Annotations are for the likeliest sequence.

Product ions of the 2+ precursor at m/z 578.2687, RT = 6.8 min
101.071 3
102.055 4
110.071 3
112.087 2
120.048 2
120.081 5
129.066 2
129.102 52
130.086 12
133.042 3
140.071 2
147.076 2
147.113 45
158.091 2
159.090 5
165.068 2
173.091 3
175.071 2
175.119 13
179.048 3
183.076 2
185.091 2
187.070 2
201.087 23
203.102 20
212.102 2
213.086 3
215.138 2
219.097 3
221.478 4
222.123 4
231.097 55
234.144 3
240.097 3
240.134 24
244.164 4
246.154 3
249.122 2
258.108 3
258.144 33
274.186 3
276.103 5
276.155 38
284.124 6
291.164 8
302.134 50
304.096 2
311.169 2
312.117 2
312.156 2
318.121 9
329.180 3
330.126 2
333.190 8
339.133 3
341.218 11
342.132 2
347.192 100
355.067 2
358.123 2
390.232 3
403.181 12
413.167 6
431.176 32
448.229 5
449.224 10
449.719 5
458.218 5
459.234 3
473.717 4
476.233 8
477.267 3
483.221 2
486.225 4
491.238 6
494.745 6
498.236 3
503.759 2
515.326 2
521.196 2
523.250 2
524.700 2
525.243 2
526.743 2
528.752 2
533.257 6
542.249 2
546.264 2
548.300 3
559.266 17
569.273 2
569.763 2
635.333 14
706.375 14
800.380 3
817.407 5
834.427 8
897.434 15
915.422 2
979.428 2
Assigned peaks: 101.071 is Imm-Q; 129.102 is y1-H2O; 130.086 is y1-NH3; 147.076 is a2; 147.113 is y1; 175.071 is b2; 234.144 is y2; 258.108 is b3-CH4SO; 291.164 is y3; 304.096 is b3-H2O; 390.232 is y4; 459.234 is y10-CH4SO++; 477.267 is y5; 491.238 is y10++; 521.196 is b5; 546.264 is precursor-CH4SO++; 548.300 is y6; 569.763 is precursor-NH3++; 635.333 is y7; 706.375 is y8; 817.407 is y9-NH3; 834.427 is y9
Candidates:
* SSM(ox)QASASVGSK (very high, 99%)
Mods: oxidation on M3
Molecular formula: C44H78N14O20S
Calculated monoisotopic mass: 1154.5238 Da
Intensity explained: 23%
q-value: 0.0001
Stretches of unproven order: none

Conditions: The origin of the sample is Arabidopsis thaliana. Sample conditions: material: anthers; time: flower stage 12-15; genotype: QQS overexpression (35S:QQS-GFP); extract: anti-GFP immunoprecipitation. Protease: trypsin. Spectra from LTQ, fragmentation method HCD.